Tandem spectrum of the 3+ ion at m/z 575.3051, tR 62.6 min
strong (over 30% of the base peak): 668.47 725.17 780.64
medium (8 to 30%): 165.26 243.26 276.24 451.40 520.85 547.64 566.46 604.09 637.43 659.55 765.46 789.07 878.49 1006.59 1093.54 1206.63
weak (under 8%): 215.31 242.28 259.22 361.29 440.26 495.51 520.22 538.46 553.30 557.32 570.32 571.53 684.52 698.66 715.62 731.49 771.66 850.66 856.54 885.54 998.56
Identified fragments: b2-NH3 at 259.22, b2 at 276.24, a3 at 361.29, y3 at 451.40, y9-H2O++ at 538.46, y9++ at 547.64, y4 at 566.46, y10++ at 604.09, y5 or b11++ at 637.43, y11-H2O++ at 659.55, y11++ at 668.47, y12++ at 725.17, y6 at 765.46, y13++ at 789.07, y7 at 878.49, y8 at 1006.59, y9 at 1093.54, y10 at 1206.63
Top candidate: FQLEISQIKADFER [very strong]
Modifications: none | Elemental formula: C78H122N20O24 | Theoretical neutral mass: 1722.8941 Da | Precursor error: -0.4 ppm | Share of listed intensity explained: 71% | Backbone bonds with an ion: 10 of 13 | Precursor neutral mass: 1722.893 Da

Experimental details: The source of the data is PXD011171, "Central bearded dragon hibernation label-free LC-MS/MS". The sample was obtained from Pogona vitticeps. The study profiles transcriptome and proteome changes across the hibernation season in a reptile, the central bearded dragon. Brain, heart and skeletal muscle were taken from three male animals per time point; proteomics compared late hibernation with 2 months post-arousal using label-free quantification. Tissue homogenized in RIPA buffer with protease inhibitors, trypsin digestion, nanoLC C18 60 min gradient, Orbitrap Fusion Lumos positive DDA, HCD with ion-trap MS2, label-free quantification, Mascot search. Digestion of the proteins employed trypsin. The mass spectrometer used for acquisition was Orbitrap Fusion Lumos. Fragment masses are of low resolution, good to about 0.5 m/z.